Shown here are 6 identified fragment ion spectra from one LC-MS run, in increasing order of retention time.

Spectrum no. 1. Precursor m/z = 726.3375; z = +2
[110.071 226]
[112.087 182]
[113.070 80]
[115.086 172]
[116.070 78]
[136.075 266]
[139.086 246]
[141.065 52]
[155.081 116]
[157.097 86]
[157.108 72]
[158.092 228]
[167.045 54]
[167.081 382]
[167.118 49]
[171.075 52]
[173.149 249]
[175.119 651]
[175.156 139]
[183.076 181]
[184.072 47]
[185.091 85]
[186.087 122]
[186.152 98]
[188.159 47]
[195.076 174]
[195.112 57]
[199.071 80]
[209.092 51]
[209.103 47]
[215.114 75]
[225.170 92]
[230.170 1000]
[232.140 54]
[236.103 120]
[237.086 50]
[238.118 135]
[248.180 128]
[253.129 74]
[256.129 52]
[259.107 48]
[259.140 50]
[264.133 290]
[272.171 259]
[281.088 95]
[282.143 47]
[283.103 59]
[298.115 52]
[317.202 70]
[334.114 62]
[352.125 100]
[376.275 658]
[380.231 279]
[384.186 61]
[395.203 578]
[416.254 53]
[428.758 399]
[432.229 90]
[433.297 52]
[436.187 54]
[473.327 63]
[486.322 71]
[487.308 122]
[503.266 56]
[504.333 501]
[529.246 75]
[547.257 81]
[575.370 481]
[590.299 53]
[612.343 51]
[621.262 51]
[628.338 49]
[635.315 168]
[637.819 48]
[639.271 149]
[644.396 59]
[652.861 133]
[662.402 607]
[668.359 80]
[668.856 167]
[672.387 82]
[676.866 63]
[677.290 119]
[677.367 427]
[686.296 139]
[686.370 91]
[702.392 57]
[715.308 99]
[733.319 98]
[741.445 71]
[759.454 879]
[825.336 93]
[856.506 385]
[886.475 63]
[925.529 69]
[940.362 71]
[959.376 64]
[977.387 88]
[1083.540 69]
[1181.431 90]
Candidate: [Acetyl]-SANNS[Phospho]PPSAQK[TMT6plex]
ID confidence: 0.95
Alternative assignments: [Acetyl]-S[Phospho]ANNSPPSAQK[TMT6plex] 0.05
Positional isomers that this scan does not fully resolve.
Bond coverage: 6 of 10 | Organism: Homo sapiens
What each peak is under the best match:
y(1) +K[TMT6plex]	376.275
y(2) +Q	504.333
y(3) +A	575.370
y(4) +S	662.402
y(5) +P	759.454
y(5)^2	380.231
y(6) +P	856.506
y(6)^2	428.758
y(2)-H2O	486.322
y(2)-NH3	487.308
y(4)-H2O	644.396
y(5)-H2O	741.445
y(7)-H3PO4	925.529
b(2)-H2O	183.076
internal PSA-H2O	238.118
internal PSA	256.129
internal PPS-H2O	264.133
internal PPS	282.143
internal PSAQ	384.186
intact tag	230.170

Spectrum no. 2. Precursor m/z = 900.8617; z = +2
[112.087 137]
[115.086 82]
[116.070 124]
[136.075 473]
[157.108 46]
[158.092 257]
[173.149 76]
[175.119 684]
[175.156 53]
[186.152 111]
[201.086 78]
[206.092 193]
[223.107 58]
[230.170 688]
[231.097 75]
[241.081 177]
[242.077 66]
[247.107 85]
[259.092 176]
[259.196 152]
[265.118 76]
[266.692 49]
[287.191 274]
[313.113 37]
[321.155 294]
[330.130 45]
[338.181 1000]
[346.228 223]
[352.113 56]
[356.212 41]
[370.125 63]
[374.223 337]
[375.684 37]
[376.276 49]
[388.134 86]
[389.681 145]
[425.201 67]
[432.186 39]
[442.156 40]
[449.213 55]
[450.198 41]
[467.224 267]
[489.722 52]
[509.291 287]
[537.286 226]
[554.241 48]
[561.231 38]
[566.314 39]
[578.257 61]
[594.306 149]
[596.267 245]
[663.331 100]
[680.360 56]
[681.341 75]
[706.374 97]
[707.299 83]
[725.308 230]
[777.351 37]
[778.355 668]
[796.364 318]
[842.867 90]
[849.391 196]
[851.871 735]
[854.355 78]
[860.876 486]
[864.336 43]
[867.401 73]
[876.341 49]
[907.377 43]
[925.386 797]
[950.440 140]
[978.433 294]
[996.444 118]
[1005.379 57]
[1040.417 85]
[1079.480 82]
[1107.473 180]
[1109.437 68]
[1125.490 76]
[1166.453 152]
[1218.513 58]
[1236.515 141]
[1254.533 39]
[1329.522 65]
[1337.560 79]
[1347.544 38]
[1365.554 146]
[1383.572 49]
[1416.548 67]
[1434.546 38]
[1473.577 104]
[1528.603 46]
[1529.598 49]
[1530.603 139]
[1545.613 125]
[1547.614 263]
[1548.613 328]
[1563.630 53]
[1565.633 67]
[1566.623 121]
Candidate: [TMT6plex]-GSYGS[Phospho]DAEEEEYR
ID confidence: 0.99
Bond coverage: 12 of 12 | Organism: Homo sapiens
What each peak is:
y(1) +R	175.119
y(2) +Y	338.181
y(3) +E	467.224
y(4) +E	596.267
y(5) +E	725.308
y(6) +E	854.355
y(7) +A	925.386
y(8) +D	1040.417
b(1) +[TMT6plex]-G	287.191
b(2) +S	374.223
b(3) +Y	537.286
b(4) +G	594.306
y(1)-H2O	157.108
y(1)-NH3	158.092
y(2)-NH3	321.155
y(3)-H2O	449.213
y(3)-NH3	450.198
y(4)-H2O	578.257
y(5)-H2O	707.299
y(7)-H2O	907.377
y(9)-H3PO4	1109.437
y(10)-H3PO4	1166.453
y(11)-H3PO4	1329.522
y(12)-H3PO4	1416.548
b(2)-H2O	356.212
b(5)-H3PO4	663.331
b(6)-H3PO4	778.355
b(7)-H3PO4	849.391
b(8)-H3PO4	978.433
b(9)-H3PO4	1107.473
b(10)-H3PO4	1236.515
b(11)-H3PO4	1365.554
a(1)	259.196
a(2)	346.228
a(3)	509.291
a(4)	566.314
prec-H3PO4^2	851.871
internal AE	201.086
internal EE-CO	231.097
internal EE-H2O	241.081
internal EE	259.092
internal AEE	330.130
internal EEE-H2O	370.125
internal EEE	388.134
imm R-NH3	112.087
imm Y	136.075
intact tag	230.170

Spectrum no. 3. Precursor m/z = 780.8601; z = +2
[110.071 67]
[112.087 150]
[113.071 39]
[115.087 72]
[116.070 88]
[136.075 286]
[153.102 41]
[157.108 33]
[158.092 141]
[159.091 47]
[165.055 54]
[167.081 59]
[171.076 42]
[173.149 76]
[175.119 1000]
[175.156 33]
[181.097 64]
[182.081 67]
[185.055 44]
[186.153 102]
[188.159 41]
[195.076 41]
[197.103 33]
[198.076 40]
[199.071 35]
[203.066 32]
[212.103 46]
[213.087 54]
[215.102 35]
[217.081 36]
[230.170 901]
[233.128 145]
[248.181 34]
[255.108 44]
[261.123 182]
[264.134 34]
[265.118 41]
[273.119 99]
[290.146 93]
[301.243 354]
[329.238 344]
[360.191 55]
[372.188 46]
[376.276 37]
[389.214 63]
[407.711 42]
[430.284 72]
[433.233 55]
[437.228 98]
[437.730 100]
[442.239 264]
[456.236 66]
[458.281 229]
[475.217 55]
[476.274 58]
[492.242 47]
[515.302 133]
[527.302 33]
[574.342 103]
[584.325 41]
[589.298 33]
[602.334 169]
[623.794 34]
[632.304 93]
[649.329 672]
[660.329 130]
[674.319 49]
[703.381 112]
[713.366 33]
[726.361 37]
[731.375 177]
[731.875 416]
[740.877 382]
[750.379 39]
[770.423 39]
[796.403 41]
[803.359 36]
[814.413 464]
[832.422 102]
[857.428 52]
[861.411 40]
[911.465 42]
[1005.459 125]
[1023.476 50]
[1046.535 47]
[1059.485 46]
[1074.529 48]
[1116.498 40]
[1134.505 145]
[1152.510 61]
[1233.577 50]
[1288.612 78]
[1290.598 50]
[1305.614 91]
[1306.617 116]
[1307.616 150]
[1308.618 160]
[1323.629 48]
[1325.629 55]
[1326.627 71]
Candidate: [TMT6plex]-VEGSET[Phospho]PYVDR
ID confidence: 0.99
Bond coverage: 9 of 10 | Organism: Homo sapiens
What each peak is:
y(1) +R	175.119
y(2) +D	290.146
y(3) +V	389.214
y(5) +PY	649.329
b(1) +[TMT6plex]-V	329.238
b(2) +E	458.281
b(3) +G	515.302
b(4) +S	602.334
b(5) +E	731.375
y(1)-H2O	157.108
y(1)-NH3	158.092
y(2)-NH3	273.119
y(3)-NH3	372.188
y(5)-NH3	632.304
y(7)-H3PO4	861.411
y(9)-H3PO4	1005.459
y(10)-H3PO4	1134.505
b(4)-H2O	584.325
b(5)-H2O	713.366
b(6)-H3PO4	814.413
b(7)-H3PO4	911.465
b(8)-H3PO4	1074.529
b(10)-H3PO4	1288.612
a(1)	301.243
a(2)	430.284
a(4)	574.342
a(5)	703.381
prec-H3PO4^2	731.875
internal SE-H2O	199.071
internal VD	215.102
internal SE	217.081
internal PY-CO	233.128
internal PY	261.123
internal PYV	360.191
internal PYVD	475.217
imm R-NH3	112.087
imm Y	136.075
intact tag	230.170

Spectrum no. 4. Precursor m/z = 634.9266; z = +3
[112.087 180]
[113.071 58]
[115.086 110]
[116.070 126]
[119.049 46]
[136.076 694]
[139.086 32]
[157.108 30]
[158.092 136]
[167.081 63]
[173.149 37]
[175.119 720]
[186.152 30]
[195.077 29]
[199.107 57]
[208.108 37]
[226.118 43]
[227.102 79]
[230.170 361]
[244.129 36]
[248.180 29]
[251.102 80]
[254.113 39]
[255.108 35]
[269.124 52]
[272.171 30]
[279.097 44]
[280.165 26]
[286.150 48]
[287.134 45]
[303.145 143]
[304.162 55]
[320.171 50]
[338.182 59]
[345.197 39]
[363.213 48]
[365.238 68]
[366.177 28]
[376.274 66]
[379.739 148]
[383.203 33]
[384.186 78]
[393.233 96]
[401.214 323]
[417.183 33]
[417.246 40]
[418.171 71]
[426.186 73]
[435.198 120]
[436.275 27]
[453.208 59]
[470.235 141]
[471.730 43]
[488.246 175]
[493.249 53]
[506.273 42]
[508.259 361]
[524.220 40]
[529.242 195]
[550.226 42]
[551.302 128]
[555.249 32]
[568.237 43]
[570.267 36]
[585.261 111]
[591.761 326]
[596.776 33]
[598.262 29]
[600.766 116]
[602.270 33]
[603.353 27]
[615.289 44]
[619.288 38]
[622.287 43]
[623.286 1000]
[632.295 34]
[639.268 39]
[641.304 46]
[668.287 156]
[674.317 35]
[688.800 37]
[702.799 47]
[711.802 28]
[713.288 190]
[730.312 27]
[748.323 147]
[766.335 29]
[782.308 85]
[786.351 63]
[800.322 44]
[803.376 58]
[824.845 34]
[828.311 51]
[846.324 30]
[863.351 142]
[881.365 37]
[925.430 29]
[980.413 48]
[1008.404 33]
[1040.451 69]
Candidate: [TMT6plex]-YDDYRDYDS[Phospho]PER
ID confidence: 0.90
Bond coverage: 10 of 11 | Organism: Homo sapiens
What each peak is:
y(1) +R	175.119
y(2) +E	304.162
y(3) +P	401.214
b(1) +[TMT6plex]-Y	393.233
b(2) +D	508.259
b(3) +D	623.286
b(4) +Y	786.351
b(5)^2 +R	471.730
b(6)^2 +D	529.242
b(8)^2 +YD	668.287
y(1)-H2O	157.108
y(1)-NH3	158.092
y(2)-H2O	286.150
y(2)-NH3	287.134
y(3)-H2O	383.203
y(3)-NH3	384.186
y(4)-H3PO4	470.235
y(5)-H3PO4	585.261
y(6)-H3PO4	748.323
y(7)-H3PO4	863.351
y(9)-H3PO4^2	591.761
b(5)-NH3	925.430
b(6)-NH3	1040.451
b(9)-H3PO4^2	702.799
a(1)	365.238
prec-H3PO4^3	602.270
internal PE-CO	199.107
internal PE	227.102
internal DY-CO	251.102
internal DY	279.097
internal YR	320.171
internal DYR	435.198
internal DDYR	550.226
internal YRDY	598.262
imm R-NH3	112.087
imm Y	136.076
intact tag	230.170

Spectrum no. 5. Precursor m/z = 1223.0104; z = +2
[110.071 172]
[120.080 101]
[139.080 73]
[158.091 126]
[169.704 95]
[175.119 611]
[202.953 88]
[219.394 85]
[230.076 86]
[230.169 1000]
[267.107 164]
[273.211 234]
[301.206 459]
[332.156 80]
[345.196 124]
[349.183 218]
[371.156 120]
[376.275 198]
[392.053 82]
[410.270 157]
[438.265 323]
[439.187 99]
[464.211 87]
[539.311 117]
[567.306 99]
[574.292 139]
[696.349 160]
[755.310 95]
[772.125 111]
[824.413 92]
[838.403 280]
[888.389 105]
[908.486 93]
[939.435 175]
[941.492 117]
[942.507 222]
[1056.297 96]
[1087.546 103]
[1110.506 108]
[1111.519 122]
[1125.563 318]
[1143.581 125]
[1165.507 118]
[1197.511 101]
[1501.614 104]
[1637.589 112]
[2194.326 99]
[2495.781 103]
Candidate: [TMT6plex]-AHEEQDEES[Phospho]QDNLFSSDR
ID confidence: 0.99
Bond coverage: 10 of 17 | Organism: Homo sapiens
What each peak is:
y(1) +R	175.119
y(4) +SSD	464.211
y(7) +NLF	838.403
b(1) +[TMT6plex]-A	301.206
b(2) +H	438.265
b(3) +E	567.306
b(4) +E	696.349
b(5) +Q	824.413
b(6) +D	939.435
b(8) +EE	1197.511
y(1)-NH3	158.091
b(11)-H3PO4^2	755.310
a(1)	273.211
a(2)	410.270
a(3)	539.311
internal DN	230.076
internal HE	267.107
imm H	110.071
imm F	120.080
intact tag	230.169

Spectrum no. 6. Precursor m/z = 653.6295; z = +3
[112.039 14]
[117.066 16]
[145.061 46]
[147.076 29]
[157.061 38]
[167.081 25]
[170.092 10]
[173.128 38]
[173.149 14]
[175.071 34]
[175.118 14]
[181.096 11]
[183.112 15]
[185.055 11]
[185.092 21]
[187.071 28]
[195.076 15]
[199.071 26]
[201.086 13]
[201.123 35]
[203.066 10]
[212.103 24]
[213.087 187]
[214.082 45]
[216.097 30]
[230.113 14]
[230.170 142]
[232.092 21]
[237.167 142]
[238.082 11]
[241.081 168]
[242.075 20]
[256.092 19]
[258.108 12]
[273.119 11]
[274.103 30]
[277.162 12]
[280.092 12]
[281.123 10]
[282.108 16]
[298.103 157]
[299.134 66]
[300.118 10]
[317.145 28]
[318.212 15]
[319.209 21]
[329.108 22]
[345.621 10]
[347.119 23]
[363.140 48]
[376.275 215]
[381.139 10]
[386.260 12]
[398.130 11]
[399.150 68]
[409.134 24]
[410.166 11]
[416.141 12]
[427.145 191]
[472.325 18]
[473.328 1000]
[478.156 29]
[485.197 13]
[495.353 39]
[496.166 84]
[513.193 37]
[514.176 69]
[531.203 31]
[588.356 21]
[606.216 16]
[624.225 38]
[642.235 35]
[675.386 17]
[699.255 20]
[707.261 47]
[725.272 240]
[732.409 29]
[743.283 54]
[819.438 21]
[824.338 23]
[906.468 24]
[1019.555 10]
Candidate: [Acetyl]-S[Phospho]EGESQTVLSSGSDPK[TMT6plex]
ID confidence: 0.99
Bond coverage: 8 of 15 | Organism: Homo sapiens
What each peak is:
y(1) +K[TMT6plex]	376.275
y(2) +P	473.328
y(2)^2	237.167
y(3) +D	588.356
y(4) +S	675.386
y(5) +G	732.409
y(6) +S	819.438
y(7) +S	906.468
y(8) +L	1019.555
b(2)-H3PO4	241.081
b(3)-H3PO4	298.103
b(4)-H3PO4	427.145
b(5)-H3PO4	514.176
b(6)-H3PO4	642.235
b(7)-H3PO4	743.283
internal SG-CO	117.066
internal SG	145.061
internal SS-CO	147.076
internal SS-H2O	157.061
internal TV-CO	173.128
internal SS	175.071
internal TV-H2O	183.112
internal SD-H2O	185.055
internal DP-CO	185.092
internal EG	187.071
internal TV	201.123
internal SD	203.066
internal QT-H2O	212.103
internal DP	213.087
internal SSG-H2O	214.082
internal SQ	216.097
internal QT	230.113
internal SSG	232.092
internal GES-H2O	256.092
internal GES	274.103
internal SDP-H2O	282.108
internal SQT-H2O	299.134
internal SDP	300.118
internal SQT	317.145
internal SGSD	347.119
intact tag	230.170

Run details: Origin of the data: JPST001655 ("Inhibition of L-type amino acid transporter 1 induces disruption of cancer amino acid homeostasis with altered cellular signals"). Taxon: Homo sapiens. Phosphoproteomics of three human biliary tract cancer cell lines treated briefly with the LAT1 inhibitor JPH203 versus untreated controls. Cells were treated for 15 or 30 minutes to find immediate phosphorylation signaling changes. Conditions of this sample: material: biliary tract cancer cells; strain: KKU-100; time: 15 min; extract: Fe(III)-IMAC phosphopeptide enrichment. Protein digestion was performed with trypsin. These spectra were measured on Q Exactive.